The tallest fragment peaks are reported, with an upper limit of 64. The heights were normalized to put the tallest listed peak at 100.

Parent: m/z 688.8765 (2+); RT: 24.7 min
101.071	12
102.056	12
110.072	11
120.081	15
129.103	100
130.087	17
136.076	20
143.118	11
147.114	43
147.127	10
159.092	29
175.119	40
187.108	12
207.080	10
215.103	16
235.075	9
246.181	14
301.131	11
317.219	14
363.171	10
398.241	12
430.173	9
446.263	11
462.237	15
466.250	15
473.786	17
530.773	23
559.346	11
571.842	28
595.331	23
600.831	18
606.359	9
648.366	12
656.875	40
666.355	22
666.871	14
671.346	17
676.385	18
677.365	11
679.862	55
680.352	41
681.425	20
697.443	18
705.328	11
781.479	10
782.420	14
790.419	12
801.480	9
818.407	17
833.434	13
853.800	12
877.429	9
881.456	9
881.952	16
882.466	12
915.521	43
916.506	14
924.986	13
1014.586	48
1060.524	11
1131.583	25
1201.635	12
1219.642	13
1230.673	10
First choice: M[Oxidation]SKVNEILEAVK (confidence 99%)
Elemental formula: C59H105N15O20S | Precursor mass error: +0.3 ppm | Intensity explained: 55% | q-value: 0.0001 | Protein: Large ribosomal subunit protein bL12 (rplL, A0A1M6LZB9) | Protein positions: 1-12 | Measured neutral mass: 1375.738 Da
Explained peaks:
101.071	12 ?
102.056	12 Imm-E
110.072	11 ?
120.081	15 ?
129.103	100 y1-H2O
130.087	17 y1-NH3
136.076	20 ?
143.118	11 ?
147.114	43 y1
147.127	10 ?
159.092	29 ?
175.119	40 ?
187.108	12 ?
207.080	10 a2
215.103	16 ?
235.075	9 b2
246.181	14 y2
301.131	11 ?
317.219	14 y3
363.171	10 b3
398.241	12 b4-CH4SO
430.173	9 ?
446.263	11 y4
462.237	15 b4
466.250	15 b8²⁺
473.786	17 ?
530.773	23 b9²⁺
559.346	11 y5
571.842	28 y10²⁺
595.331	23 ?
600.831	18 ?
606.359	9 y11-H2O²⁺
648.366	12 ?
656.875	40 p-CH4SO²⁺
666.355	22 ?
666.871	14 ?
671.346	17 ?
676.385	18 ?
677.365	11 ?
679.862	55 p-H2O²⁺
680.352	41 p-NH3²⁺
681.425	20 ?
697.443	18 ?
705.328	11 b6
781.479	10 ?
782.420	14 ?
790.419	12 a7
801.480	9 y7
818.407	17 b7
833.434	13 ?
853.800	12 ?
877.429	9 ?
881.456	9 ?
881.952	16 ?
882.466	12 ?
915.521	43 y8
916.506	14 ?
924.986	13 ?
1014.586	48 y9
1060.524	11 b9
1131.583	25 b10
1201.635	12 ?
1219.642	13 ?
1230.673	10 ?

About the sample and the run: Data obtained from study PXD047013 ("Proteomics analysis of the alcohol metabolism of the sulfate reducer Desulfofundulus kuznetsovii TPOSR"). Origin (species): Desulfofundulus sp. TPOSR. Experimental condition: strain: TPOSR (DSM 110707); genome: GCF_011393055.1; material: cells; treatment: lactate (20 mM) as electron donor; time: mid-exponential phase. The proteins underwent trypsin digestion. Measured on Orbitrap Exploris 480 (HCD).